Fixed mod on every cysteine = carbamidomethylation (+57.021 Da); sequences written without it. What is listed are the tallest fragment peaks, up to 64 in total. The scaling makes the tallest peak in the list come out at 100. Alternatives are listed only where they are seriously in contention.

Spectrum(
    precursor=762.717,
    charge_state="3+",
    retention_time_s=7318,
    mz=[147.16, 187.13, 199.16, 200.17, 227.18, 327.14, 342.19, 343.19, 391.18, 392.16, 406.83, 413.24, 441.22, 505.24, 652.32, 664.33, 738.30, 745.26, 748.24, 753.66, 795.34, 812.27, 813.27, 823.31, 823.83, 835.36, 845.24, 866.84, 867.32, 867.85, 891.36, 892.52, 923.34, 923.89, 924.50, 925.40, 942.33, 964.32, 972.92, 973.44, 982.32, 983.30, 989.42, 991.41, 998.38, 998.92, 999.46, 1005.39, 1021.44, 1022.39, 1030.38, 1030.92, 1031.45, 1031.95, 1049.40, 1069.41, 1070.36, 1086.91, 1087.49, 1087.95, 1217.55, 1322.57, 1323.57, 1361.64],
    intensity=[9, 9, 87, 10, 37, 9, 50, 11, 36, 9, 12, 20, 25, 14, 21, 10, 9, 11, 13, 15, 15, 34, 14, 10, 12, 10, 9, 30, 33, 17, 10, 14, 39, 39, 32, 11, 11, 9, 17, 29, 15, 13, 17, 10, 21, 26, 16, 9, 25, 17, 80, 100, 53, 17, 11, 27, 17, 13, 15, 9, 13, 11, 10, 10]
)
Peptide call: LLDVLSGHEGPVSGLCFNPM[Oxidation]K
Posterior probability: 99%
Matched intensity: 56% | Cleavages seen: 16 of 20 | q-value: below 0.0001 | Organism: Mus musculus | Measured neutral mass: 2285.129 Da | Residues whose order the peaks leave open: G7-H8, G10-V12, P19-M20
Peak annotations:
1030.92  y19^2
199.16  a2
342.19  b3
923.34  y17^2
227.18  b2
391.18  y3
812.27  y6
867.32  y16^2
973.44  y18^2
1069.41  y9
441.22  b4
1021.44  b10 or y19-H2O^2
652.32  y5
413.24  a4
1070.36  y9 13C
982.32  y8
795.34  y14^2 or y6-NH3
1087.49  y20^2
813.27  y6 13C
505.24  y4
1217.55  b12
406.83  y6^2
823.83  y15^2
1322.57  y12
925.40  y7
891.36  b17^2
835.36  b8
1361.64  b14
1323.57  y12 13C
392.16  y3 13C
147.16  y1

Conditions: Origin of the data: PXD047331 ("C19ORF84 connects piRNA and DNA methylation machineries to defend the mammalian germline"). The specimen is from Mus musculus. Enzyme: trypsin. Spectra were acquired by HCD fragmentation; the instrument was Orbitrap Fusion Lumos. Fragment tolerance: 0.5 m/z.